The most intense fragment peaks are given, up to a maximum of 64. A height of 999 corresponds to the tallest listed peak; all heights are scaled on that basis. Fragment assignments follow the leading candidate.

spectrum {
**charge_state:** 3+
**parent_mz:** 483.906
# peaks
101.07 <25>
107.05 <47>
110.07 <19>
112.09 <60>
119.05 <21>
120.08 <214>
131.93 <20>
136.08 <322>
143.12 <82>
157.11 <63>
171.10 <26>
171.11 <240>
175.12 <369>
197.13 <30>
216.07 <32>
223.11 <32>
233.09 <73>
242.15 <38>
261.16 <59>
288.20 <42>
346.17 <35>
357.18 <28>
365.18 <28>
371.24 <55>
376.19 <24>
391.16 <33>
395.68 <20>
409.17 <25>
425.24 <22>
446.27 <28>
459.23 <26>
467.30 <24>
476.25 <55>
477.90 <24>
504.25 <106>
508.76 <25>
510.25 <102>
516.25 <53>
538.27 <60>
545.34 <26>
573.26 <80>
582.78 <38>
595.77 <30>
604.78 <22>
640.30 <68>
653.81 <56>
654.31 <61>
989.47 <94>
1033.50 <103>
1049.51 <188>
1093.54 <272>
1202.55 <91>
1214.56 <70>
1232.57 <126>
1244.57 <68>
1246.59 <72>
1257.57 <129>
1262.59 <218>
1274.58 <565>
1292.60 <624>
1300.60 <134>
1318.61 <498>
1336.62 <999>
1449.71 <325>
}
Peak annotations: none
First choice: not identified
Measured neutral mass: 1448.696 Da

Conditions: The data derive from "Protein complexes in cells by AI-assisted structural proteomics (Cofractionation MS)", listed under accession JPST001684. The sample comes from Bacillus subtilis subsp. subtilis str. 168. Experimental condition: strain: 168. The protein sample was treated with trypsin for digestion. Spectra were acquired on Q Exactive.